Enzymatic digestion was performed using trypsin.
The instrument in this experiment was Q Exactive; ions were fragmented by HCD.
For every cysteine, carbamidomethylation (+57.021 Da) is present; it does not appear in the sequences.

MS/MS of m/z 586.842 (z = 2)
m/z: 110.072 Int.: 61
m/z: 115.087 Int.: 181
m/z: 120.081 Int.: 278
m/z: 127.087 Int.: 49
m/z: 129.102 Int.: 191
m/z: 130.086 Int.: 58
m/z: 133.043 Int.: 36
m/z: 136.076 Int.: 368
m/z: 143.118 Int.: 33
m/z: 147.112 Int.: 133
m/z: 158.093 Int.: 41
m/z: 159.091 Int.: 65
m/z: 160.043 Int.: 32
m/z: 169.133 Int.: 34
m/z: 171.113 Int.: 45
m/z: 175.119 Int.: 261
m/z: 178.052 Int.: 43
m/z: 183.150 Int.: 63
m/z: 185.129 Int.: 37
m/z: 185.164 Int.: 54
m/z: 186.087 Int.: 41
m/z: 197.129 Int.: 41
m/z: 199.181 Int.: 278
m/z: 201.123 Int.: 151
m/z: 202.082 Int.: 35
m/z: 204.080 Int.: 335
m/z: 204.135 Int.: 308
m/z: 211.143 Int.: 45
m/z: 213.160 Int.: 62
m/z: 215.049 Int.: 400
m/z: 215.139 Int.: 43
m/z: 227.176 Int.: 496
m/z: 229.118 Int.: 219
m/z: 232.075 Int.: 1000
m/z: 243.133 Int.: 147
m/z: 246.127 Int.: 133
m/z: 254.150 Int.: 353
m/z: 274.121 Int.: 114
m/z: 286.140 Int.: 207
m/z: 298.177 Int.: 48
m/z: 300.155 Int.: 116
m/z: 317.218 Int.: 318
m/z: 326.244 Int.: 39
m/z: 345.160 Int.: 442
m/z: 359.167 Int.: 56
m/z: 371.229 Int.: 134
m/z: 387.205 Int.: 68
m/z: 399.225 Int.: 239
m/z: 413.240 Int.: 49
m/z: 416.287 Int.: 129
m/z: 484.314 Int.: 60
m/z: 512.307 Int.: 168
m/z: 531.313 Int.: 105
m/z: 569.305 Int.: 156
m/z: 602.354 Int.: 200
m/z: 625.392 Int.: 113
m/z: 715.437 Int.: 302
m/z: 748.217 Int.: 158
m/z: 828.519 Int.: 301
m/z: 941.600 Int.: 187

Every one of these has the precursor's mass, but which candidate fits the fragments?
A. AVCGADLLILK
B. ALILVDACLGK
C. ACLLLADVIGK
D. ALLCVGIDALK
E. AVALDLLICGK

C, ACLLLADVIGK.

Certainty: near certain
Peak assignments: 129.102 [y1-H2O] | 130.086 [y1-NH3] | 133.043 [imm C(cam)] | 147.112 [y1] | 204.080 [a2] | 204.135 [y2] | 232.075 [b2] | 286.140 [int(ADV)] | 300.155 [int(LAD)] | 317.218 [y3] | 345.160 [b3] | 387.205 [int(CLL)] | 399.225 [int(LADV)] | 413.240 [int(LLAD)] | 416.287 [y4] | 531.313 [y5] | 602.354 [y6] | 715.437 [y7] | 828.519 [y8] | 941.600 [y9]